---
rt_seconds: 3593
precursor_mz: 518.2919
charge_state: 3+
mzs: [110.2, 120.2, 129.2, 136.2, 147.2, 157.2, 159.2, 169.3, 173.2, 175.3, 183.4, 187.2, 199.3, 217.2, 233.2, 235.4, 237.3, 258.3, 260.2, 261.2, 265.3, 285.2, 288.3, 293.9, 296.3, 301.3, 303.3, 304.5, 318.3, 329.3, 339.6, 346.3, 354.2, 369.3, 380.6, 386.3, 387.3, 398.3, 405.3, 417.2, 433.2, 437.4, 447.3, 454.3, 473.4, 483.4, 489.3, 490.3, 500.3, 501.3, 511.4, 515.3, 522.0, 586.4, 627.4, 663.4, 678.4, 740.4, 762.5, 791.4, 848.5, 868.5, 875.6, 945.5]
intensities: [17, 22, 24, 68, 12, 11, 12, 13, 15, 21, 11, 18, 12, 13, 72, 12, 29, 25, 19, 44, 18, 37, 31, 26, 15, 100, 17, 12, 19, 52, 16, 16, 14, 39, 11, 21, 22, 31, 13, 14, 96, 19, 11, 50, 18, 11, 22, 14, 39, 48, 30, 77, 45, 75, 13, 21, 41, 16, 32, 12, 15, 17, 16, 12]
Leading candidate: FHILPPGIYPDRK
Conf.: very high, 99%
Mods: none | Calculated mass: 1551.8562 Da | Precursor error: -1.5 ppm | Explained intensity: 31% | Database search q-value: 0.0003 | Order not shown by the fragments: F1-H2, P10-D11
Marked peaks: y(1) = 147.2, y(2) = 303.3, y(4) = 515.3, y(4) 2+ = 258.3, y(5) = 678.4, y(6) = 791.4, y(7) = 848.5, y(8) = 945.5, y(8) 2+ = 473.4, y(9) 2+ = 522.0, b(2) = 285.2, b(3) = 398.3, b(4) = 511.4, b(7) = 762.5, b(8) = 875.6, a(4) = 483.4, imm H = 110.2, imm F = 120.2, imm Y = 136.2

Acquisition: Recorded for this sample: organism: Salmonella enterica serovar Typhimurium; material: cells; medium: M9CA medium with glucose. enzyme=trypsin. The experiment used Orbitrap Fusion Lumos as its mass spectrometer. Fragment tolerance: 0.5 m/z.